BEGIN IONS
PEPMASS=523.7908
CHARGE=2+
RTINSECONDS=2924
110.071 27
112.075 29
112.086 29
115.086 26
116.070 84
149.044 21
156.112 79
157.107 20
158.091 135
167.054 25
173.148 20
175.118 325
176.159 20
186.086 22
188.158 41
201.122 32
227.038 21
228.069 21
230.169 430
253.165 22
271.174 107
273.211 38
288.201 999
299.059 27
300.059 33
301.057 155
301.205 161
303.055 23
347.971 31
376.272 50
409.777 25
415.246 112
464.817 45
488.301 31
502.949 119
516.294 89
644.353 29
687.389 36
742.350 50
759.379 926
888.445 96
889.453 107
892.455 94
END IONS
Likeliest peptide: (tmt)-ANTQDLR [high]
Modified residues: a TMT 6/10/11-plex tag on the N-terminus
Elemental formula: C40[13C]4H76N13[15N]O15
Calculated monoisotopic mass: 1045.5719 Da
Precursor error: -4.6 ppm
Matched intensity: 72%
Bonds covered: 6 of 6
Stretches of unproven order: none
Matched peaks:
mz,ion
112.086,Imm-R-NH3
157.107,y1-H2O
158.091,y1-NH3
175.118,y1
230.169,tag ion
271.174,y2-NH3
273.211,a1
288.201,y2
301.205,b1
415.246,b2
488.301,a3
516.294,b3
644.353,b4
742.350,b5-NH3
759.379,b5

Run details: The study covers Mus musculus and Rattus norvegicus. Proteolysis was carried out with trypsin. Instrument used: Q Exactive HF.